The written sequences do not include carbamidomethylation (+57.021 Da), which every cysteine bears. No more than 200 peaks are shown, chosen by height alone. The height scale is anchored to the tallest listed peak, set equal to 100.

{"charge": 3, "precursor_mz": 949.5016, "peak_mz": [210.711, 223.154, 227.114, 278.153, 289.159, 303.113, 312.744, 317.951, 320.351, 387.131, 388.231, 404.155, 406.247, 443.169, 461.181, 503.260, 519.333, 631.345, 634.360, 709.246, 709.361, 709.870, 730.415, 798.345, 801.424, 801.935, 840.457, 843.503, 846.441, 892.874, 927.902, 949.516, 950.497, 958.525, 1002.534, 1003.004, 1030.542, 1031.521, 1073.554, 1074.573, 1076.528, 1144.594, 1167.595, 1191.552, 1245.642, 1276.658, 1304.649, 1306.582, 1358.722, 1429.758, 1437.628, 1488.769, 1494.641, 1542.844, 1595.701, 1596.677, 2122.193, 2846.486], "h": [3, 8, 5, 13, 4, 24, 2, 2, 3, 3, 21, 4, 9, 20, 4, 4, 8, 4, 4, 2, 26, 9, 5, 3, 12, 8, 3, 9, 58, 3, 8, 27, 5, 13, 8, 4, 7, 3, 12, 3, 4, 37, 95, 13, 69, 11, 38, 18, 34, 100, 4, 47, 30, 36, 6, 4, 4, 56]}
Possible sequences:
1) FLQERGEGIHHIAITADDIVKDVNR, probability 0.99
Elemental formula: C124H200N38O39
Precursor error: -0.2 ppm
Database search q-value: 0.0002
Species: Nitrososphaera viennensis
Measured neutral mass: 2845.483 Da
Order not shown by the fragments: F1-I9, N24-R25
Fragment assignments:
1429.76,y13
1167.60,b10
1245.64,y11
2846.49,parent
1488.77,b13
1304.65,b11
1144.59,y10
1542.84,y14
1358.72,y12
709.36,b12^2+
388.23,y3
958.53,y8
1073.55,y9
801.42,b14^2+
1276.66,a11
843.50,y7
709.87,b12^2+ isotope
1002.53,a9
1030.54,b9
730.42,y6
503.26,y4
631.35,y5
289.16,y2
840.46,y15^2+

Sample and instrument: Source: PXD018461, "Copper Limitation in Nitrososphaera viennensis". Source species: Nitrososphaera viennensis EN76. Recorded for this sample: strain: EN76; material: cells; treatment: copper limitation (TETA chelator); time: 13 days; extract: TRIzol protein extract. Peptides were produced with trypsin as the protease. The instrument was Q Exactive Plus. These are deconvoluted peaks, so an ion of higher charge, the precursor included, can appear at its 1+ m/z.